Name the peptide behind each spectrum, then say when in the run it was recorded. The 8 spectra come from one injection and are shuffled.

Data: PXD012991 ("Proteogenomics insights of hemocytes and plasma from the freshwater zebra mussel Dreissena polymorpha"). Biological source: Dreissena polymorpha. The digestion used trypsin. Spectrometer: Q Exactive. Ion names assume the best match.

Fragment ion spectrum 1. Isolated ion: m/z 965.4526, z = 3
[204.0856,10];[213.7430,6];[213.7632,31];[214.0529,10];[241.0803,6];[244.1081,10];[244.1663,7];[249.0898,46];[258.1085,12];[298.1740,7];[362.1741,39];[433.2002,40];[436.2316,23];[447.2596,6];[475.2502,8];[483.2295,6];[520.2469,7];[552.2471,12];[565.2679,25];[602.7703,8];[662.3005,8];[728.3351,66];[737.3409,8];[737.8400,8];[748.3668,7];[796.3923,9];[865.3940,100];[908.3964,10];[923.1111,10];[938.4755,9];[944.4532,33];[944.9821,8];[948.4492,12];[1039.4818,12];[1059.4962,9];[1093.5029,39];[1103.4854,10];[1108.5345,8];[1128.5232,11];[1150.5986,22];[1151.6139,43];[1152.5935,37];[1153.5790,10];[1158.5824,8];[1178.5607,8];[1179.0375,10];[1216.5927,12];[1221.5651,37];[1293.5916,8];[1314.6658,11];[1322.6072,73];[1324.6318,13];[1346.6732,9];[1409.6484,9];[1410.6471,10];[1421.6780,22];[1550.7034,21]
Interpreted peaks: 436.2316 y3; 565.2679 y4; 728.3351 y5; 865.3940 y6; 433.2002 y6^2; 1093.5029 y8; 1221.5651 y9; 1322.6072 y10; 1421.6780 y11; 1550.7034 y12; 249.0898 b2; 362.1741 b3; 1103.4854 b9; 552.2471 b9^2; 737.3409 b12^2; 602.7703 y9-NH3^2; 298.1740 b3-CH4SO; 1039.4818 b9-CH4SO; 258.1085 int(QE); 737.8400 b12^2 M+1
Candidate peptides:
  TM(ox)LITHM(ox)QDLQEVTQEVHYENFR: near certain, 99%
Eluted at 59.8 min

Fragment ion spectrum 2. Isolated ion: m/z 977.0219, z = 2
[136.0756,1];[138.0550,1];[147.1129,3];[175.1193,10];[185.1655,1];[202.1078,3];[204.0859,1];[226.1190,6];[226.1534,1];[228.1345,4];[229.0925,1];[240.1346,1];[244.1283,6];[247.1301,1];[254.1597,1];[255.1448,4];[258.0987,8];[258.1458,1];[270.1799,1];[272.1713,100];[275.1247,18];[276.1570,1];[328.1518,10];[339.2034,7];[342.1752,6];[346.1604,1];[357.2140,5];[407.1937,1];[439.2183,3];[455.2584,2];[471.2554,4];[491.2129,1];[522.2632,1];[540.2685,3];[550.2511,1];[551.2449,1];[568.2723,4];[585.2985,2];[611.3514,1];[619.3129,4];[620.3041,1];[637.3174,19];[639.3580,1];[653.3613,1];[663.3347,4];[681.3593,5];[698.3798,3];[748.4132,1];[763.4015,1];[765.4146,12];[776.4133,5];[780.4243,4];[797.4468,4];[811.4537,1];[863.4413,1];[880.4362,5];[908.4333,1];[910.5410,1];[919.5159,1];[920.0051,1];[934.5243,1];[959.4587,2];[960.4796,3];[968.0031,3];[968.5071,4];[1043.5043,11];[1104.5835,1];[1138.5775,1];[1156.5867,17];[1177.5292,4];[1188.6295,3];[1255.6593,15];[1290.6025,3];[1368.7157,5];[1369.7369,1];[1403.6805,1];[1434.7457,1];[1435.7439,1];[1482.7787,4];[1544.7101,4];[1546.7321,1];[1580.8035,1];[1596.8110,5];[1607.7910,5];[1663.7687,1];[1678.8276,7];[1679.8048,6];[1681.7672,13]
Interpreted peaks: 147.1129 y1; 276.1570 y2; 439.2183 y3; 540.2685 y4; 637.3174 y5; 765.4146 y6; 880.4362 y7; 1043.5043 y8; 522.2632 y8^2; 1156.5867 y9; 1255.6593 y10; 1368.7157 y11; 1482.7787 y12; 1596.8110 y13; 919.5159 y15^2; 244.1283 b2; 357.2140 b3; 471.2554 b4; 585.2985 b5; 698.3798 b6; 797.4468 b7; 910.5410 b8; 1188.6295 b10; 258.1458 y2-H2O; 619.3129 y5-H2O; 620.3041 y5-NH3; 1138.5775 y9-H2O; 226.1190 b2-H2O; 339.2034 b3-H2O; 568.2723 b5-NH3; 681.3593 b6-NH3; 780.4243 b7-NH3; 968.0031 precursor-H2O^2; 968.5071 precursor-NH3^2; 226.1534 int(KP); 228.1345 int(LN); 229.0925 int(NN); 342.1752 int(LNN); 407.1937 int(YDK); 455.2584 int(LNNL); 491.2129 int(PTYE); 136.0756 imm. Y
Candidate peptides:
  DKLNNLVLYDKPTYEK: near certain, 99%
Another precursor seems to contribute: HHAGFLISLQC(cam)GGSTDPR, 2+, precursor 976.97. Ions: 175.1193 y1; 272.1713 y2; 275.1247 b2; 346.1604 b3; 550.2511 b5; 663.3347 b6; 1177.5292 y11; 1290.6025 y12; 1607.7910 y15; 1678.8276 y16; 1681.7672 b16
Eluted at 47.3 min

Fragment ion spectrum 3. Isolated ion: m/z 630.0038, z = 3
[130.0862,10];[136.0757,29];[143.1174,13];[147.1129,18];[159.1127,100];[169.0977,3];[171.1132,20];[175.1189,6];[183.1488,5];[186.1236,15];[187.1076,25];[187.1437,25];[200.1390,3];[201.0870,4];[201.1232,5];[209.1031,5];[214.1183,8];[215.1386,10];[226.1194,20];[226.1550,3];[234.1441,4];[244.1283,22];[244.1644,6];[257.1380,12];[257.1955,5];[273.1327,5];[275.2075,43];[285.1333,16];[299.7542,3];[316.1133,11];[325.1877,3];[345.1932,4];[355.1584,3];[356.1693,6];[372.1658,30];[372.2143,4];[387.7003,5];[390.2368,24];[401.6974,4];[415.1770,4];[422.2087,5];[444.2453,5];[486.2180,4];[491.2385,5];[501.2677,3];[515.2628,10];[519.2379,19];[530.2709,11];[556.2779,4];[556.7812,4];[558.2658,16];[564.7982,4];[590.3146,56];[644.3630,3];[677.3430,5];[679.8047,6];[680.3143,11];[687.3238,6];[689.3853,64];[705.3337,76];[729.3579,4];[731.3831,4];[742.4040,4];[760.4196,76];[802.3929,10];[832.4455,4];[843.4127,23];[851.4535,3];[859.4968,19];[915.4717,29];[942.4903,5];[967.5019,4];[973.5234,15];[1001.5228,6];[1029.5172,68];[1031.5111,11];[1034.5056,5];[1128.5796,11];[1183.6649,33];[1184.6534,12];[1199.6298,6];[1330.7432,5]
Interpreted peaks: 147.1129 y1; 275.2075 y2; 390.2368 y3; 590.3146 y5; 689.3853 y6; 345.1932 y6^2; 760.4196 y7; 859.4968 y8; 973.5234 y9; 1183.6649 y11; 1330.7432 y12; 851.4535 y15^2; 187.1076 b2; 558.2658 b5; 705.3337 b6; 802.3929 b7; 401.6974 b7^2; 915.4717 b8; 1029.5172 b9; 515.2628 b9^2; 1128.5796 b10; 564.7982 b10^2; 1199.6298 b11; 130.0862 y1-NH3; 257.1955 y2-H2O; 501.2677 y4-H2O; 742.4040 y7-H2O; 169.0977 b2-H2O; 687.3238 b6-H2O; 556.2779 b10-NH3^2; 159.1127 a2; 530.2709 a5; 677.3430 a6; 1001.5228 a9; 143.1174 int(VA-CO); 171.1132 int(VA); 186.1236 int(NV-CO); 201.0870 int(AE); 209.1031 int(AH); 214.1183 int(NV); 244.1283 int(DK); 257.1380 int(HF-CO); 285.1333 int(HF); 316.1133 int(AED); 325.1877 int(PIN); 356.1693 int(AHF); 372.1658 int(YAH); 519.2379 int(YAHF); 136.0757 imm. Y; 556.7812 b10-NH3^2 M+1
Candidate peptides:
  SVYAHFPINVAVAEDKK: near certain, 99%
Eluted at 52.8 min

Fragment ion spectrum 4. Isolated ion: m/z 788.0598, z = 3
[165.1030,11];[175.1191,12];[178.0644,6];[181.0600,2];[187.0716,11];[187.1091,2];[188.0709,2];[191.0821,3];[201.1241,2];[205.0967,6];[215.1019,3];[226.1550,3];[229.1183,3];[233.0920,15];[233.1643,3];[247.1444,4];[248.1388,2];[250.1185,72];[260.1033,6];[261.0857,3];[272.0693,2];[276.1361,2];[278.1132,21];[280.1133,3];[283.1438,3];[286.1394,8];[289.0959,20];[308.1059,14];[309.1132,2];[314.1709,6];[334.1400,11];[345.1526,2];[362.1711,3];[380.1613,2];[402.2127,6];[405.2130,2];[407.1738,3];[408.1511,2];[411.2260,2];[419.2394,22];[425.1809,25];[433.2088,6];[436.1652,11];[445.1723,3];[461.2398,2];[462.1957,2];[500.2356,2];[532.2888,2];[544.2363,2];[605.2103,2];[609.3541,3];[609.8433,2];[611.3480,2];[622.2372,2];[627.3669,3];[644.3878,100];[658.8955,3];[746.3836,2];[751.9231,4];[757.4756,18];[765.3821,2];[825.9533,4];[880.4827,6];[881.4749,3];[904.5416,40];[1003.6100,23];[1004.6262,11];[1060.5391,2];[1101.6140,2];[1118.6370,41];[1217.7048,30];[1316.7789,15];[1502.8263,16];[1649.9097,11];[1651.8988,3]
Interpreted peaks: 175.1191 y1; 419.2394 y3; 644.3878 y5; 757.4756 y6; 904.5416 y7; 1003.6100 y8; 1118.6370 y9; 1217.7048 y10; 609.3541 y10^2; 1316.7789 y11; 658.8955 y11^2; 1502.8263 y13; 751.9231 y13^2; 1649.9097 y14; 278.1132 b2; 425.1809 b3; 402.2127 y3-NH3; 627.3669 y5-NH3; 1101.6140 y9-NH3; 880.4827 y15-H2O^2; 260.1033 b2-H2O; 261.0857 b2-NH3; 407.1738 b3-H2O; 408.1511 b3-NH3; 250.1185 a2; 187.0716 int(GE); 187.1091 int(VD-CO); 201.1241 int(EV-CO); 205.0967 int(FG); 215.1019 int(VD); 226.1550 int(PK); 229.1183 int(EV); 247.1444 int(VF); 248.1388 int(QF-CO); 276.1361 int(QF); 280.1133 int(FC(cam)-CO); 286.1394 int(GEV); 289.0959 int(C(cam)Q); 308.1059 int(FC(cam)); 314.1709 int(VVD); 334.1400 int(FGE); 362.1711 int(DVF); 433.2088 int(FGEV); 436.1652 int(FC(cam)Q); 461.2398 int(VDVF); 462.1957 int(QFGE)
Candidate peptides:
  NYFC(cam)QFGEVVDVFIPKPFR: near certain, 99%
Eluted at 87.0 min

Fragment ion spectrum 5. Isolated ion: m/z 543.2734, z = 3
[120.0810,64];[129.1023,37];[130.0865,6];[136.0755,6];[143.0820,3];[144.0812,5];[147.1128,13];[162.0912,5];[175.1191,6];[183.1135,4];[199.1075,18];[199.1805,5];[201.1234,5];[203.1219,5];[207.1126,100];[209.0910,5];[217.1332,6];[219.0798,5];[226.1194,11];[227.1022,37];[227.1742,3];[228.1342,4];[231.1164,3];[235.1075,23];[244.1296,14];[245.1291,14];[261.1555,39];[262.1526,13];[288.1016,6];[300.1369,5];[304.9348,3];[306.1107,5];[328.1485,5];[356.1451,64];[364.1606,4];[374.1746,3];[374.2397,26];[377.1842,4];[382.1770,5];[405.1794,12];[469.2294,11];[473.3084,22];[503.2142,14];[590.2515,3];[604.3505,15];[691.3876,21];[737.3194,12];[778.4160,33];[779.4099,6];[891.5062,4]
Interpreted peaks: 147.1128 y1; 261.1555 y2; 374.2397 y3; 473.3084 y4; 604.3505 y5; 691.3876 y6; 778.4160 y7; 891.5062 y8; 235.1075 b2; 382.1770 b3; 737.3194 b6; 129.1023 y1-H2O; 130.0865 y1-NH3; 244.1296 y2-NH3; 364.1606 b3-H2O; 207.1126 a2; 183.1135 int(IS-H2O); 199.1075 int(PE-CO); 201.1234 int(IS); 203.1219 int(MV-CO); 209.0910 int(PE-H2O); 217.1332 int(FP-CO); 219.0798 int(SM); 227.1022 int(PE); 228.1342 int(LN); 231.1164 int(MV); 245.1291 int(FP); 288.1016 int(SSM-H2O); 306.1107 int(SSM); 356.1451 int(PEE); 374.1746 int(FPE); 405.1794 int(SSMV); 469.2294 int(PEEI); 503.2142 int(FPEE); 120.0810 imm. F
Candidate peptides:
  SFFPEEISSMVLNK: near certain, 99%
Eluted at 81.2 min

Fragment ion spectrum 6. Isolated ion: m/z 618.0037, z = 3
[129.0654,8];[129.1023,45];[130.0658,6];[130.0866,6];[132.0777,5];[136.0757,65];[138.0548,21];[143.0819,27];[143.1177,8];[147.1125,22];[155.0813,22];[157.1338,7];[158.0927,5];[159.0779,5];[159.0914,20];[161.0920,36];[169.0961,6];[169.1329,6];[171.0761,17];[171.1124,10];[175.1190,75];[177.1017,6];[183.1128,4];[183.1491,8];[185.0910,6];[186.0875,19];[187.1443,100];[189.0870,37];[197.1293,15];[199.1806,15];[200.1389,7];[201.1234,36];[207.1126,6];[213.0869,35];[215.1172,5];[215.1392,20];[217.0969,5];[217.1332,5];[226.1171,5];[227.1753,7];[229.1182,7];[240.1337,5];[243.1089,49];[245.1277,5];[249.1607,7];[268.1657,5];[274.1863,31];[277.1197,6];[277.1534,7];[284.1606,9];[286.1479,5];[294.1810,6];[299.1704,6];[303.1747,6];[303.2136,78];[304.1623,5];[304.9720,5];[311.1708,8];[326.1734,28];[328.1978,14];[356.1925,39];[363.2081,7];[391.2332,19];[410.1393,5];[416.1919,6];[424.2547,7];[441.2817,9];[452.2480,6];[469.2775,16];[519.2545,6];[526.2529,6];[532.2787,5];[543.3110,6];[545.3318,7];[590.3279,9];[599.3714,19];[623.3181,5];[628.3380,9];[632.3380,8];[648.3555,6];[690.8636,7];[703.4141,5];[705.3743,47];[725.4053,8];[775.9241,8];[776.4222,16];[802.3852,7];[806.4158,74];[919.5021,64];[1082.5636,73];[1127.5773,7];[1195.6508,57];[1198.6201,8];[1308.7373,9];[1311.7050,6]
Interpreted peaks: 175.1190 y1; 303.2136 y2; 648.3555 y5; 705.3743 y6; 806.4158 y7; 919.5021 y8; 1082.5636 y9; 1195.6508 y10; 1308.7373 y11; 775.9241 y14^2; 189.0870 b2; 158.0927 y1-NH3; 171.0761 b2-H2O; 284.1606 b3-H2O; 161.0920 a2; 143.1177 int(IG-CO); 159.0779 int(TG); 171.1124 int(IG); 186.0875 int(GQ); 187.1443 int(TI-CO); 197.1293 int(TI-H2O); 199.1806 int(IL-CO); 215.1392 int(TI); 227.1753 int(IL); 243.1089 int(GGQ); 249.1607 int(LY-CO); 277.1534 int(LY); 299.1704 int(GQI); 356.1925 int(IGGQ); 136.0757 imm. Y
Candidate peptides:
  STIGGQILYLTGMVDKR: near certain, 99%
Eluted at 76.5 min

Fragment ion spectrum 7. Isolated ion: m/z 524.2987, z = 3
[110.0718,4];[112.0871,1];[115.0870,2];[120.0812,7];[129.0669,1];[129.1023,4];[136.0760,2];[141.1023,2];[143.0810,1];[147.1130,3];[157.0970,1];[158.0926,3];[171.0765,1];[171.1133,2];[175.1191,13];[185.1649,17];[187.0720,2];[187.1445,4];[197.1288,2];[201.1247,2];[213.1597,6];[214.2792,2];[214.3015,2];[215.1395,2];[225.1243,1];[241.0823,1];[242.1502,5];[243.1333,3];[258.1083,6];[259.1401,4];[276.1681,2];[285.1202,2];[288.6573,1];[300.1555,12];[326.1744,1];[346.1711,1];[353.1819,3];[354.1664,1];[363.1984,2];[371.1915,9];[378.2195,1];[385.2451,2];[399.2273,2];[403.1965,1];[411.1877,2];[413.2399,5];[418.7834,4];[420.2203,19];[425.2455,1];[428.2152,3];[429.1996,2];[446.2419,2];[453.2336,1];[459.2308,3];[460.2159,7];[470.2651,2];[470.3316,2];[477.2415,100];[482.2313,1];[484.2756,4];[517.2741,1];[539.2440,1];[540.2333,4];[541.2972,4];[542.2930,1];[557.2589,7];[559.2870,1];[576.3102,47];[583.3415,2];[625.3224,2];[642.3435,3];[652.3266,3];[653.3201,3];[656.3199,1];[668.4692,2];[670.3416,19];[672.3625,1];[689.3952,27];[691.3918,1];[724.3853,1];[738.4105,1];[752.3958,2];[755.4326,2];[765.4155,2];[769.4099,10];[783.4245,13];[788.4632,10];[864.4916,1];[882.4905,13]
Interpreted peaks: 175.1191 y1; 276.1681 y2; 363.1984 y3; 420.2203 y4; 477.2415 y5; 576.3102 y6; 288.6573 y6^2; 689.3952 y7; 788.4632 y8; 171.1133 b2; 300.1555 b3; 413.2399 b4; 541.2972 b5; 670.3416 b6; 783.4245 b7; 882.4905 b8; 158.0926 y1-NH3; 259.1401 y2-NH3; 346.1711 y3-NH3; 403.1965 y4-NH3; 459.2308 y5-H2O; 460.2159 y5-NH3; 559.2870 y6-NH3; 672.3625 y7-NH3; 652.3266 b6-H2O; 653.3201 b6-NH3; 765.4155 b7-H2O; 385.2451 a4; 642.3435 a6; 755.4326 a7; 129.1023 int(VG-CO); 157.0970 int(VG); 185.1649 int(IV-CO); 187.0720 int(GE); 213.1597 int(IV); 215.1395 int(EI-CO); 225.1243 int(EI-H2O); 242.1502 int(IQ); 243.1333 int(EI); 258.1083 int(QE); 353.1819 int(EIQ-H2O); 371.1915 int(EIQ); 428.2152 int(GEIQ); 484.2756 int(IQEI); 112.0871 imm. R-NH3
Candidate peptides:
  IGEIQEIVLVGGSTR: near certain, 99%
Eluted at 72.9 min

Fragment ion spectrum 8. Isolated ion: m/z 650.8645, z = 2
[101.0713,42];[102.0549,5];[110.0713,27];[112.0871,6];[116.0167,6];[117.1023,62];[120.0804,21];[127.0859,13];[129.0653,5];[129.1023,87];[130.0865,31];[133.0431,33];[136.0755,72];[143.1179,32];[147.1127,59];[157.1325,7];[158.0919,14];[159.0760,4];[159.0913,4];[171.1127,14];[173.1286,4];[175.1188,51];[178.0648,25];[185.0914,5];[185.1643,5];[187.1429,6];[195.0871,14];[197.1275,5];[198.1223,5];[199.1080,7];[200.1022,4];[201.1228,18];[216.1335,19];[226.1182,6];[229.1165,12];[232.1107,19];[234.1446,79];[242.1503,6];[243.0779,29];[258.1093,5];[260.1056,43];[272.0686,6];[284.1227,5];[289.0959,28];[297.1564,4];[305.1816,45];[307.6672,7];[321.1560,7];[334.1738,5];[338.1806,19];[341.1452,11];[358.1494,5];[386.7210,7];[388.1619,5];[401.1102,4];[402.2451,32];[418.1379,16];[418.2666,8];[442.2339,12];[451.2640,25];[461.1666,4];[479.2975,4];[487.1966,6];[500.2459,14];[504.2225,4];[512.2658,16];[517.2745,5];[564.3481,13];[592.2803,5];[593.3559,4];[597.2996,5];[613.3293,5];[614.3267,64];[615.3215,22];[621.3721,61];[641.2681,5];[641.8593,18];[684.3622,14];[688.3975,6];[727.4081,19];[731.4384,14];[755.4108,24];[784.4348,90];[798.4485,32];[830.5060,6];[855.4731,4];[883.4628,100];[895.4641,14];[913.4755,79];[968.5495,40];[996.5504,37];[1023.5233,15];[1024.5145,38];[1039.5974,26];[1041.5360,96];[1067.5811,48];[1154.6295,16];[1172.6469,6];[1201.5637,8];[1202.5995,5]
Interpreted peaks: 147.1127 y1; 234.1446 y2; 305.1816 y3; 418.2666 y4; 688.3975 y7; 479.2975 y9^2; 593.3559 y11^2; 229.1165 b2; 500.2459 b4; 613.3293 b5; 684.3622 b6; 755.4108 b7; 883.4628 b8; 442.2339 b8^2; 996.5504 b9; 1067.5811 b10; 1154.6295 b11; 129.1023 y1-H2O; 130.0865 y1-NH3; 216.1335 y2-H2O; 334.1738 b6-NH3^2; 201.1228 a2; 727.4081 a7; 855.4731 a8; 968.5495 a9; 641.8593 precursor-H2O^2; 101.0713 imm. Q; 112.0871 imm. R-NH3
Candidate peptides:
  DLDRIAAQIASK: near certain, 99%
Another precursor seems to contribute: VC(cam)QEYGLLYR, 2+, precursor 650.82. Ions: 175.1188 y1; 260.1056 b2; 338.1806 y2; 388.1619 b3; 451.2640 y3; 564.3481 y4; 621.3721 y5; 784.4348 y6; 913.4755 y7; 1041.5360 y8; 1201.5637 y9
Eluted at 54.4 min